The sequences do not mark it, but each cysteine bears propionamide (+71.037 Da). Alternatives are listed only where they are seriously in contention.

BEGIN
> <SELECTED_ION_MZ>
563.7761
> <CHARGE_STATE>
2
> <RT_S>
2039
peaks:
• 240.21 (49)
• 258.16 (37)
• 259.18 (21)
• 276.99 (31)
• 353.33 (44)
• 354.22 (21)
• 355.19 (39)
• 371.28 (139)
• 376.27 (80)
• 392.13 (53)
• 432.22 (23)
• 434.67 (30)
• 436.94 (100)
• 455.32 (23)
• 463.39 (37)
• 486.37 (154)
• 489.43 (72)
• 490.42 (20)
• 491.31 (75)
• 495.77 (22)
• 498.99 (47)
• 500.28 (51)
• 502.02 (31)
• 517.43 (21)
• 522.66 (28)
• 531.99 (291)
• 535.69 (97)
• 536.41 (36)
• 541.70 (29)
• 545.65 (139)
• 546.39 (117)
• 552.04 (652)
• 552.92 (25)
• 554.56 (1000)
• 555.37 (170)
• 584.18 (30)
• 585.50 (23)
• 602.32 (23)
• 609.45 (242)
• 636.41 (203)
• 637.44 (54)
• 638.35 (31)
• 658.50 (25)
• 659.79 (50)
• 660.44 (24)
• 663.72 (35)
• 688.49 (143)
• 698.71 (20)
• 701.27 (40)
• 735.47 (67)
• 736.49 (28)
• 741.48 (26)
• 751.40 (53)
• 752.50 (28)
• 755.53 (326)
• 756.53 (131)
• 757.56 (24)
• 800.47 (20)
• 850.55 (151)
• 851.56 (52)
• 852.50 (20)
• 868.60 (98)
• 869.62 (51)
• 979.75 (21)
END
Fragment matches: {"y(3) +TQK": 376.27, "y(4) +L": 489.43, "y(5) +F": 636.41, "y(6) +V": 735.47, "y(7) +D": 850.55, "b(3) +M(ox)ED": 392.13, "b(4) +V": 491.31, "b(6) +FL": 751.40, "y(2)-NH3": 258.16, "p-H2O(2+)": 554.56, "y(5)+i": 637.44, "y(6)+i": 736.49, "b(6)+i": 752.50, "y(7)+i": 851.56}
ID: M(ox)EDVFLTQK
ID confidence: near certain, 99%
Modifications: oxidation on M1
Molecular formula: C49H79N11O17S
Backbone bonds with an ion: 5 of 8
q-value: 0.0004
Measured neutral mass: 1125.538 Da

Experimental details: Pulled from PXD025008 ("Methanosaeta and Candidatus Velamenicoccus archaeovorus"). Metaproteomics of a methanogenic limonene-degrading enrichment culture containing Methanosaeta and the Omnitrophica (OP3) epibiont Candidatus Velamenicoccus archaeovorus, to study its predatory metabolism. Two replicate cultures were split by differential centrifugation into three cell fractions (10kS cells, 100S aggregates, 100S cells), each separated by SDS-PAGE into 10 gel slices. Recorded for this sample: run type: fraction series; organism: Methanosaeta and Candidatus Velamenicoccus archaeovorus (enrichment culture); material: cells; medium: methanogenic medium with limonene as carbon source; fraction: gel slice 10. Peptides were produced with trypsin as the protease. Setup: LTQ Orbitrap Velos, CID. Fragment masses are of low resolution, good to about 0.5 m/z.